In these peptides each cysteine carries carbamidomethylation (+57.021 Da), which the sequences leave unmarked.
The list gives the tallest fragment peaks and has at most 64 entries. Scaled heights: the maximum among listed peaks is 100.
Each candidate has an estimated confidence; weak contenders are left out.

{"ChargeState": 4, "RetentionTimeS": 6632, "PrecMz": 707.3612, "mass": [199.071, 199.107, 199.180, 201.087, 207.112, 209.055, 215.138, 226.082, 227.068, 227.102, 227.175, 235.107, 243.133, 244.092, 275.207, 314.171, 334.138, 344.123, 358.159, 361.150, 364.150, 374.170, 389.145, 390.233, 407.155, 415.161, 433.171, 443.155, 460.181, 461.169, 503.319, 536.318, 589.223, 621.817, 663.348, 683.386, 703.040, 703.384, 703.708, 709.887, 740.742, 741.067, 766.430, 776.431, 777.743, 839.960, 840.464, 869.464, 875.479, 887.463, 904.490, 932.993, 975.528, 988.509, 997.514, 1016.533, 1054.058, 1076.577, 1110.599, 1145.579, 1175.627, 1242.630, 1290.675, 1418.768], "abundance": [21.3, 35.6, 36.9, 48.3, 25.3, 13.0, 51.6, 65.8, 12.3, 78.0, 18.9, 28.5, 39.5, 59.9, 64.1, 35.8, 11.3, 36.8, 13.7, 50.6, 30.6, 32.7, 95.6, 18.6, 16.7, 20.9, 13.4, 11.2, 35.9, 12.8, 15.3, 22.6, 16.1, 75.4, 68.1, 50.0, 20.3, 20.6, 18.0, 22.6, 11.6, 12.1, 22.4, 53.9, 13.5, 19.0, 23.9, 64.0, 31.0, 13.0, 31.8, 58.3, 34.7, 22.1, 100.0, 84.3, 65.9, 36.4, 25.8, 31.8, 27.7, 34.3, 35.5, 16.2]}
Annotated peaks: 275.21 = y2, 390.23 = y3, 503.32 = y4, 663.35 = y5, 776.43 = y6, 904.49 = y7, 975.53 = y8, 1076.58 = y9, 1290.68 = y11, 1418.77 = y12, 709.89 = y12++, 766.43 = y13++, 839.96 = y14++, 875.48 = y15++, 932.99 = y16++, 997.51 = y17++, 1054.06 = y18++, 703.04 = y18+++, 1110.60 = y19++, 740.74 = y19+++, 244.09 = b2, 407.16 = b3, 887.46 = y7-NH3, 988.51 = y17-H2O++, 226.08 = b2-H2O, 227.07 = b2-NH3, 389.15 = b3-H2O, 460.18 = b4-H2O, 461.17 = b4-NH3, 589.22 = b5-H2O, 199.18 = internal-LL-CO, 201.09 = internal-AE, 207.11 = internal-YA-CO, 215.14 = internal-EL-CO, 227.18 = internal-LL, 235.11 = internal-YA, 243.13 = internal-EL, 314.17 = internal-AEL, 334.14 = internal-DAF, 358.16 = internal-LED, 364.15 = internal-YAE, 840.46 = y14++ M+1
Match: ENYAELLEDAFLKN(+0.98)VTAQICIDKK (prob. 0.99)
PTMs: deamidation on N14
Elemental formula: C125H200N30O42S
Bond coverage: 19 of 23
Protein: Collagen alpha-1(VI) chain (COL6A1, P12109)
Residues: 791-814
Species: Homo sapiens

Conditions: The sample was prepared from Homo sapiens. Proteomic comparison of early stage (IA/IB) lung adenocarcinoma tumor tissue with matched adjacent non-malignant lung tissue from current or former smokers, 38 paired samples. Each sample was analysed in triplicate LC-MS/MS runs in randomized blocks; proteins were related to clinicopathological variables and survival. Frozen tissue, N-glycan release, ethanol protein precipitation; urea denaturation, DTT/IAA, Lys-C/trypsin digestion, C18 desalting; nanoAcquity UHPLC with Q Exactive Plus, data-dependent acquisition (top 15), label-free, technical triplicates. The sample: material: lung tissue; clinical group: adjacent non-malignant lung tissue; method: nanoLC-MS/MS, Q Exactive Plus, data-dependent, label-free. Digestion enzyme: trypsin. Which fragmentation method? HCD.